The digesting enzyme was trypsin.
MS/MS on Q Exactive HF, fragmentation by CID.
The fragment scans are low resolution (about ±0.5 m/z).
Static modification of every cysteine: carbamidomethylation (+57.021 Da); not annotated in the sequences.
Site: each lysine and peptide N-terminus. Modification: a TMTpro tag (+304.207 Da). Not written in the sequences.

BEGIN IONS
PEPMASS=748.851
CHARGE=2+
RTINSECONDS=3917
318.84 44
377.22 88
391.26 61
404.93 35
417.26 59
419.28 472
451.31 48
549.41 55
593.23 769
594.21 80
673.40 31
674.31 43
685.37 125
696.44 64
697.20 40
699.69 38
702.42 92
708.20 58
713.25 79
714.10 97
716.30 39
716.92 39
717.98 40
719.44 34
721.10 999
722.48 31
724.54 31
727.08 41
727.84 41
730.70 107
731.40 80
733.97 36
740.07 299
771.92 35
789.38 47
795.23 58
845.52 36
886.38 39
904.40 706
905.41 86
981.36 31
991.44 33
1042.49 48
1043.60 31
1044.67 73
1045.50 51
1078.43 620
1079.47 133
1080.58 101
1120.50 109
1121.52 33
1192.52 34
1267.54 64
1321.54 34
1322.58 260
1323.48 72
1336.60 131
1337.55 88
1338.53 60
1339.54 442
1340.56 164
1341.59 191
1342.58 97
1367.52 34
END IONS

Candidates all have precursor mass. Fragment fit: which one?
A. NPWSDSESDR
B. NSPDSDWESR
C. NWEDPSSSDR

NPWSDSESDR, listed as A. b and y ion matches: 13 for A, 6 for B and 6 for C.

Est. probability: 99%
Peaks accounted for:
m/z 377.22: y3
m/z 593.23: y5
m/z 708.20: y6
m/z 795.23: y7
m/z 981.36: y8
m/z 1078.43: y9
m/z 419.28: b1
m/z 702.42: b3
m/z 789.38: b4
m/z 904.40: b5
m/z 991.44: b6
m/z 1120.50: b7
m/z 1322.58: b9
m/z 685.37: b3-NH3
m/z 886.38: b5-H2O
m/z 391.26: a1
m/z 674.31: a3
m/z 740.07: parent-H2O^2+
m/z 594.21: y5 isotope
m/z 905.41: b5 isotope
m/z 1079.47: y9 isotope
m/z 1121.52: b7 isotope
m/z 1323.48: b9 isotope